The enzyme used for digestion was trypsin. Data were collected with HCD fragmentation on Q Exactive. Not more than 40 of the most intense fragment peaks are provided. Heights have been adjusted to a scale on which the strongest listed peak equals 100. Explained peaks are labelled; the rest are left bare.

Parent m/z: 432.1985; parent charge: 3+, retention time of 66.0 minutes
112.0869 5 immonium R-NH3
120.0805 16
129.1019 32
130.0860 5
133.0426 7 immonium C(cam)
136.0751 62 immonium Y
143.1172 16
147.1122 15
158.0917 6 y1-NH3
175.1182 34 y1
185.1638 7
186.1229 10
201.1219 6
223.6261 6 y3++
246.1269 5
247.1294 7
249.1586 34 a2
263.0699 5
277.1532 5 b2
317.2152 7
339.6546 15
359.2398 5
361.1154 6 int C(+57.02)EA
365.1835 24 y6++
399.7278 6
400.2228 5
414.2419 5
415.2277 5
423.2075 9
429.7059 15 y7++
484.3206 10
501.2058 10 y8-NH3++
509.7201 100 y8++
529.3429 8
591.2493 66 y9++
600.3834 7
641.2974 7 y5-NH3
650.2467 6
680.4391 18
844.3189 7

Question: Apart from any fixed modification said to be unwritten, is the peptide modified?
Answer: Reportable modification: yes; carbamidomethylation on C3.

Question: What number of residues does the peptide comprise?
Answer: Number of residues: 10.

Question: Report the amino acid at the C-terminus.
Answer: Residue: arginine (R).

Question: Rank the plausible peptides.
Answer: LYC(+57.02)EAPDRDR
Confidence: confident
Alternative assignments: n/a

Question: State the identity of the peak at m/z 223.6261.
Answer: Ion y3++ is the peak at m/z 223.6261: the last 3 residues (RDR), charge 2+.